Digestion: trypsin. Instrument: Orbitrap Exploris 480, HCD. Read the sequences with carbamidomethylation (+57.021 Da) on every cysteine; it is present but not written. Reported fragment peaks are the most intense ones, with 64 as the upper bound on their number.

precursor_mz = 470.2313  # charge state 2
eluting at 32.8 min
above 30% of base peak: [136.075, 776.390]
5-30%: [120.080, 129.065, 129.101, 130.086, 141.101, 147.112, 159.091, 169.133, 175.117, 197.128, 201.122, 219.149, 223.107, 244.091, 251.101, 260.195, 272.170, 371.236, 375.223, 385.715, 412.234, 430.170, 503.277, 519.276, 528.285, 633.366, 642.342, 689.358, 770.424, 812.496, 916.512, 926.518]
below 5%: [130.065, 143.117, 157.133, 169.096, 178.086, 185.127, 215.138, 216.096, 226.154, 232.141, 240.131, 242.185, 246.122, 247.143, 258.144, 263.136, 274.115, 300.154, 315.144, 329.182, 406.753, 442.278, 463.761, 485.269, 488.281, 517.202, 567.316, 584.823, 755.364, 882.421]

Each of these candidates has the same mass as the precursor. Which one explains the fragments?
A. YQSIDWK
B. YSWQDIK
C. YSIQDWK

Select B (YSWQDIK). Matched b and y ions per candidate: 2 for A, 7 for B and 4 for C.

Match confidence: firm
Fragment annotation: 136.075 imm Y; 776.390 y6; 129.101 y1-H2O; 223.107 a2; 689.358 y5; 260.195 y2; 147.112 y1; 159.091 imm W; 244.091 int QD; 130.086 y1-NH3; 251.101 b2; 503.277 y4; 430.170 int WQD; 375.223 y3; 517.202 int SWQD; 216.096 int QD-CO; 242.185 y2-H2O; 315.144 int WQ; 485.269 y4-H2O